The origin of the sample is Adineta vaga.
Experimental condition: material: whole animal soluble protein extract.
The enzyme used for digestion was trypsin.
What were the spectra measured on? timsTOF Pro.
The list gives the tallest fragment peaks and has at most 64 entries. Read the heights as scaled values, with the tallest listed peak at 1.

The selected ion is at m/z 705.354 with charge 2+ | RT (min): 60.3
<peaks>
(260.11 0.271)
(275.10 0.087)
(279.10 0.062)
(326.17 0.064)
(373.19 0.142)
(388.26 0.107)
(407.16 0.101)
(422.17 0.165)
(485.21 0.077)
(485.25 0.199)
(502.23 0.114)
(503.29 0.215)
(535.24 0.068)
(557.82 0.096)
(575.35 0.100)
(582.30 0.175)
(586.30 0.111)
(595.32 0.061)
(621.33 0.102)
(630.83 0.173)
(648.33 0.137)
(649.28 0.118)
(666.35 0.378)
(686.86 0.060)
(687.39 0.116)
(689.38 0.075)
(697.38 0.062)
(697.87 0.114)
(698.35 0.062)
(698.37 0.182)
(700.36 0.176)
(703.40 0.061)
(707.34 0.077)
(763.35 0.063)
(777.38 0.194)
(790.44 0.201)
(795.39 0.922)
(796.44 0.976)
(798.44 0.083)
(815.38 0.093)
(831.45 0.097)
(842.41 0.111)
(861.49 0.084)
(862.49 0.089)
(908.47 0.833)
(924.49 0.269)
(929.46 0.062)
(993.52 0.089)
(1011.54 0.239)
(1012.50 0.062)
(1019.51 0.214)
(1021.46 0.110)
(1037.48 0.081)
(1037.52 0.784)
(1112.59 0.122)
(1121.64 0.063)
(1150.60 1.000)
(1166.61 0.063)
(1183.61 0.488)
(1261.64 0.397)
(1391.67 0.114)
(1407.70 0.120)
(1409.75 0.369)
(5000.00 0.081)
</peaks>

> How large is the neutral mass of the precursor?
1408.693 Da, found by subtracting 1.00728 from the m/z and multiplying the difference by 2.

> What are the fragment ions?
b2: 260.11
b3: 373.19
y3: 388.26
internal YDQ: 407.16
b4-17: 485.21
b4: 502.23
y4: 503.29
internal EIEY: 535.24
y10-18^2: 630.83
y5: 666.35
y6-18: 777.38
y6: 795.39
y7: 908.47
y8-18: 1019.51
y8: 1037.52
y9: 1150.60
y10-17: 1261.64

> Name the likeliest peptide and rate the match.
1. MQLEIEYDQLK [very strong]

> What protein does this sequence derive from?
Uncharacterized protein (XAT740_LOCUS11051, A0A814DHM0, Adineta ricciae), residues 180 to 190; it is shared, with other genes numbering 3.

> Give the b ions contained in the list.
b2, b3 and b4.

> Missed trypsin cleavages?
Zero.

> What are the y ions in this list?
y3, y4, y5, y6, y7, y8 and y9.